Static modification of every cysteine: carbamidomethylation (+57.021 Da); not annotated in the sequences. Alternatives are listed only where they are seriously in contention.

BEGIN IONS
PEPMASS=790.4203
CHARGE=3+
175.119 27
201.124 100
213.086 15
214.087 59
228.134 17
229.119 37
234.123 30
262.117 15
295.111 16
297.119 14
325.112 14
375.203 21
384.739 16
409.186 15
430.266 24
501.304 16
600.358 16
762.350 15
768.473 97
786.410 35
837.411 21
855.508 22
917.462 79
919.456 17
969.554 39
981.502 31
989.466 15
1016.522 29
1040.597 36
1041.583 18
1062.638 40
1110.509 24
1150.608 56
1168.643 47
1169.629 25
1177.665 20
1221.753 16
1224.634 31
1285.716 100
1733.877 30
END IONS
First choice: DIDN[Deamidated]GVFVQLVQANSPAALAGLR - medium, 70%; or DIDNGVFVQ[Deamidated]LVQANSPAALAGLR - very low, 10%; or other - very low, 20%
The site of the modification is ambiguous.
Protein: Sdcbp protein (sdcbp2, Q803J6)
Protein positions: 132-154
Organism: Danio rerio
Neutral mass: 2368.239 Da
What each peak is, taking the likeliest candidate: y1 (175.119) | a2 (201.124) | b2 (229.119) | internal FVQ (375.203) | y8²⁺ (384.739) | y8 (768.473) | y9 (855.508) | y10 (969.554) | b9 (989.466) | y11 (1040.597) | y12 (1168.643)

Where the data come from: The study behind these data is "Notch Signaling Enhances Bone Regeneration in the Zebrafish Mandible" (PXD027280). This sample is of Danio rerio origin. Experimental condition: material: regenerating mandible tissue. The digestion used trypsin. Analysis was carried out on Q Exactive HF. Charge deconvolution was applied to those fragments whose charge was readable.